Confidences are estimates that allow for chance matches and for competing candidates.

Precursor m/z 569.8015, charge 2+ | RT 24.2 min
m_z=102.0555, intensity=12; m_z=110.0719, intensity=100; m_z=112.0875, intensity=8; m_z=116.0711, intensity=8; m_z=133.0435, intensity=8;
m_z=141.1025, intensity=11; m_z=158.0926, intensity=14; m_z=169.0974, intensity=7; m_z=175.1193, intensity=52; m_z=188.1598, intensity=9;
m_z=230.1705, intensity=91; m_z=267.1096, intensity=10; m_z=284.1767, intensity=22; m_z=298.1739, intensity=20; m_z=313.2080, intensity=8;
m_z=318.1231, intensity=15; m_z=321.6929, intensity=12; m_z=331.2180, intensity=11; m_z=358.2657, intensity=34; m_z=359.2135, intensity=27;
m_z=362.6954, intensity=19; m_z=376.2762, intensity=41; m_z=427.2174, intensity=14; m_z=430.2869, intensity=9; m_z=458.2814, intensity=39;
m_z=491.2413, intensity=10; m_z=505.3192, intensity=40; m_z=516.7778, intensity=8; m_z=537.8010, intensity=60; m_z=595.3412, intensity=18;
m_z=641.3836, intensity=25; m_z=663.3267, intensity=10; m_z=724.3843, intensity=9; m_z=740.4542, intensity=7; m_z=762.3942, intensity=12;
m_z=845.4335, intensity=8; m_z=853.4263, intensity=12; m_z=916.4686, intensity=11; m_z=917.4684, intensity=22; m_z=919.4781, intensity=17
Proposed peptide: [TMT6plex]-M[Oxidation]VATGVC[Carbamidomethyl]R, probable
Theoretical neutral mass: 1137.5837 Da
Matched intensity: 36%
Bond coverage: 4 of 7
Protein match: Alcohol dehydrogenase 1 (Adh1, P00329)
Location: 41-48
Species: Mus musculus
Observed mass: 1137.588 Da
What each peak is:
Imm-R-17: 112.0875
Imm-C(cam): 133.0435
y1-17: 158.0926
y1: 175.1193
cleaved tag: 230.1705
y2-17: 318.1231
y4: 491.2413
parent-64(2+): 537.8010
b5-64: 641.3836
y6: 663.3267
b6-64: 740.4542
y7: 762.3942

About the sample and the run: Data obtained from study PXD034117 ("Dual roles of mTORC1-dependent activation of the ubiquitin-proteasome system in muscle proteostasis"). The material is from Mus musculus. The digesting enzyme was trypsin. Spectra from Q Exactive HF.